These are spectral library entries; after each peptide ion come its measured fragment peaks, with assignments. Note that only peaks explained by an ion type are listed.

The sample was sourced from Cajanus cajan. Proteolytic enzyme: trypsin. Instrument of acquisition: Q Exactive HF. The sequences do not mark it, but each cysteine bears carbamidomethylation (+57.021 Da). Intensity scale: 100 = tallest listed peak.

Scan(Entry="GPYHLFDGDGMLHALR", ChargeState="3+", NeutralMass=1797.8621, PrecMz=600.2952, mz_array=[136.08,155.08,175.12,209.10,223.16,248.65,251.15,288.20,301.13,305.19,322.19,359.24,399.23,427.21,455.20,496.30,540.29,568.29,609.38,740.42,797.45,969.49,1059.45,1084.52,1190.49,1231.59], intensity_array=[16,20,40,12,23,52,36,16,15,13,10,58,11,17,13,100,11,13,57,11,36,26,21,27,13,20], label=["immonium Y","b2+","y1+","int(HA)","int(HL-CO)","y4++","int(HL)","y2+","int(YH)","y5++","int(LHA)","y3+","y7++","a4+","b4+","y4+","a5+","b5+","y5+","y6+","y7+","y9+","b10+","y10+","b11+","y11+"])
Conf.: 99%

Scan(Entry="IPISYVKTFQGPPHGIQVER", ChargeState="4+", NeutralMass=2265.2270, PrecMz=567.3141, mz_array=[136.08,175.12,183.15,201.12,211.14,221.13,223.11,249.12,251.10,298.18,419.73,516.78,531.29,545.29,600.32,600.81,644.37,648.34,682.86,686.04,701.39,733.38,788.92,797.43,838.45,846.96,935.51,1032.56,1089.58,1217.64], intensity_array=[50,27,100,10,36,12,47,13,29,16,11,28,19,39,11,29,12,26,18,11,69,39,10,45,30,15,58,31,39,11], label=["immonium Y","y1+","a2+","int(IS)","b2+","int(TF-CO)","int(SY-CO)","int(TF)","int(SY)","int(PIS)","y7++","y9++","y4+","y10++","y11-H2O++","y11-NH3++","y5+","y17+++","y12++","y18+++","y6+","y13++","y14-NH3++","y14++","y7+","y15++","y8+","y9+","y10+","y11+"])
Conf.: 99%

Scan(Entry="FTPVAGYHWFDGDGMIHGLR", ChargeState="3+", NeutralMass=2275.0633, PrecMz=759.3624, mz_array=[136.08,159.09,169.13,175.12,197.13,221.13,241.65,249.12,268.17,324.15,345.22,358.15,429.19,482.28,595.37,625.31,770.86,771.36,783.43,907.91,916.42,916.92,955.48,965.95,1014.48,1070.51,1217.57,1403.65], intensity_array=[26,58,100,27,42,66,18,23,20,26,39,15,21,56,27,39,16,20,83,9,37,50,82,19,29,57,84,82], label=["immonium Y","immonium W","int(PV-CO)","y1+","int(PV)","a2+","y4++","b2+","int(PVA)","int(HW)","y3+","int(GYH)","int(AGYH)","y4+","y5+","int(PVAGYH)","y13++","y13++ isotope","y7+","y16-NH3++","y16++","y16++ isotope","y9+","y17++","y18++","y10+","y11+","y12+"])
Conf.: 99%

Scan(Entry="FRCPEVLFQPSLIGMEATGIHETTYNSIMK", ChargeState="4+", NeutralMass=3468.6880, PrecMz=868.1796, mz_array=[147.11,167.08,185.09,233.16,261.16,276.13,278.15,280.17,298.18,411.26,451.73,478.27,690.30,755.38,761.38,789.37,874.46,902.46,940.44,941.94,957.47,998.48,1021.53,1049.52,1086.51,1147.07,1147.57,1149.59,1177.58,1223.57,1336.65,1393.68,1494.74,1565.77,1882.88], intensity_array=[10,19,15,9,13,23,25,24,25,8,9,10,39,10,11,58,24,100,11,37,23,25,23,36,21,22,34,27,59,35,9,20,11,15,12], label=["y1+","int(PS-H2O)","int(PS)","int(LF-CO)","int(LF)","int(FQ)","y2+","int(PSL-H2O)","int(PSL)","int(PSLI)","b7++","y4+","b5+","y6+","a6+","b6+","a7+","b7+","y8-NH3+","y17++","y8+","y18++","a8+","b8+","y9+","y21++","y21++ isotope","a9+","b9+","y10+","y11+","y12+","y13+","y14+","y17+"])
Conf.: 99%